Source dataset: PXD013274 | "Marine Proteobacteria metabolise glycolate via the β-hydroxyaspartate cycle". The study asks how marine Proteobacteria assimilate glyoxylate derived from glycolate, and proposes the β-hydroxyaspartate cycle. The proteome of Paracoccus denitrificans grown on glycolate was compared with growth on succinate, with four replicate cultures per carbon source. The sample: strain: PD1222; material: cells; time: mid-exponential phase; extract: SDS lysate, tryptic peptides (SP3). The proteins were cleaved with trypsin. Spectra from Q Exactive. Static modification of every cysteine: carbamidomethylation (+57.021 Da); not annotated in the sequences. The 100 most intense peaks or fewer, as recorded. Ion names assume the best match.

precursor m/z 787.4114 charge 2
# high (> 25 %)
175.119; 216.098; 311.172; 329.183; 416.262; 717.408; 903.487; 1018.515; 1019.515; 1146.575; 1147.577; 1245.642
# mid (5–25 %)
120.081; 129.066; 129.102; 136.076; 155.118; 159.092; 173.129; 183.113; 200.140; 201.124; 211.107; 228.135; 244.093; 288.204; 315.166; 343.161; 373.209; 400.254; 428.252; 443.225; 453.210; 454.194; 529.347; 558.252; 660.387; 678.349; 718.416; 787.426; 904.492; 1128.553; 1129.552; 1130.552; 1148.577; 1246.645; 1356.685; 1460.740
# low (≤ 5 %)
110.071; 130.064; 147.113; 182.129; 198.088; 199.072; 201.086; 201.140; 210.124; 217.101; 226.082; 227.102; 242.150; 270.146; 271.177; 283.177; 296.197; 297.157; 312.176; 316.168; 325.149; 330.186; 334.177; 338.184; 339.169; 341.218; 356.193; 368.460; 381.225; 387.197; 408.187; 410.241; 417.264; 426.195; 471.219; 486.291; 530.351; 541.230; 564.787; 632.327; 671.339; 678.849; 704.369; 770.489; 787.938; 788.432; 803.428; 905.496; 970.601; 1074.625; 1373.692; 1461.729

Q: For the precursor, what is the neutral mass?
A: Computed: 1572.808 Da. Method: (m/z − 1.00728) × 2.

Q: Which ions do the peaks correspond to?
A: {"175.119": "y(1) +R", "288.204": "y(2) +I", "416.262": "y(3) +Q", "529.347": "y(4) +I", "660.387": "y(5) +M", "717.408": "y(6) +G", "903.487": "y(7) +W", "1018.515": "y(8) +D", "1146.575": "y(9) +Q", "1245.642": "y(10) +V", "1373.692": "y(11) +Q", "1460.740": "y(12) +S", "201.124": "b(2) +IS", "329.183": "b(3) +Q", "428.252": "b(4) +V", "671.339": "b(6) +QD", "271.177": "y(2)-NH3", "1129.552": "y(9)-NH3", "564.787": "y(9)-H2O²⁺", "1356.685": "y(11)-NH3", "678.349": "y(11)-H2O²⁺", "183.113": "b(2)-H2O", "311.172": "b(3)-H2O", "410.241": "b(4)-H2O", "173.129": "a(2)", "400.254": "a(4)", "198.088": "int(SQ-H2O)", "200.140": "int(QV-CO)", "216.098": "int(SQ)", "228.135": "int(QV)", "242.150": "int(IQ)", "244.093": "int(QD)", "297.157": "int(SQV-H2O)", "315.166": "int(SQV)", "343.161": "int(VQD)", "356.193": "int(QVQ)", "443.225": "int(SQVQ)", "471.219": "int(QVQD)", "159.092": "imm(W)", "217.101": "int(SQ)+i", "312.176": "b(3)-H2O+i", "316.168": "int(SQV)+i", "330.186": "b(3)+i", "417.264": "y(3)+i", "530.351": "y(4)+i", "678.849": "y(11)-H2O²⁺+i", "718.416": "y(6)+i", "904.492": "y(7)+i", "905.496": "y(7)+2i", "1019.515": "y(8)+i", "1130.552": "y(9)-NH3+i", "1147.577": "y(9)+i", "1148.577": "y(9)+2i", "1246.645": "y(10)+i"}

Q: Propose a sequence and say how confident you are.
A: {"ISQVQDWGMIQIR": "confident"}

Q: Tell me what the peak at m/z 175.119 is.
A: Ion y(1) is the peak at m/z 175.119: the last residue (R), charge 1+.